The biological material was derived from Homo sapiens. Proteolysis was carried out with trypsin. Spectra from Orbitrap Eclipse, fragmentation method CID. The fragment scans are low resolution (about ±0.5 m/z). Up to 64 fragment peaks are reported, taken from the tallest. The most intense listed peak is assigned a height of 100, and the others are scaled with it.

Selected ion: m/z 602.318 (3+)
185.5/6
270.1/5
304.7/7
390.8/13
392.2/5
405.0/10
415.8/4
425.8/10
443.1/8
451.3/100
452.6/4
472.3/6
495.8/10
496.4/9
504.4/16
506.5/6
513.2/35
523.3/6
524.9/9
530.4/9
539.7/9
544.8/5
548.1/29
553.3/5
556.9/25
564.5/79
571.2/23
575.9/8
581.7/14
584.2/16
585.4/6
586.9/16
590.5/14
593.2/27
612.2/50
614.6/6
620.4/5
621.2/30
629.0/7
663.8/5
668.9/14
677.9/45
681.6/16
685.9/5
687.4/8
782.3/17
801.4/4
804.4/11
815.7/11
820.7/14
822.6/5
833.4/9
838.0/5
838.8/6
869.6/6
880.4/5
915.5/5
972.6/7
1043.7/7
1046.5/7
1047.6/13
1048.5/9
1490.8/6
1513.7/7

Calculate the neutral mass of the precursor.
The expression (m/z − 1.00728) × 3 evaluates to 1803.932 Da.

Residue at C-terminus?
K, that is, lysine.

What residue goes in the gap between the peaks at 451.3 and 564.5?
The two peaks differ by 113.2; this matches leucine or isoleucine (L/I), residue mass 113.1.

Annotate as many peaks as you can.
390.8 y4^2, 392.2 b1, 451.3 y1, 504.4 b7-18^2, 513.2 b7^2, 548.1 b8-18^2, 556.9 b8^2, 564.5 y2, 612.2 b9-18^2, 620.4 y8^2, 621.2 b9^2, 663.8 y9^2, 668.9 b10-18^2, 677.9 b10^2, 681.6 b4, 782.3 b5

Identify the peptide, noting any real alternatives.
[TMTpro]-SSSDTNESEIK[TMTpro]
Estimated probability: 99%
Alternative assignments: none

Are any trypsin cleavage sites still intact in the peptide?
Missed cleavages: none.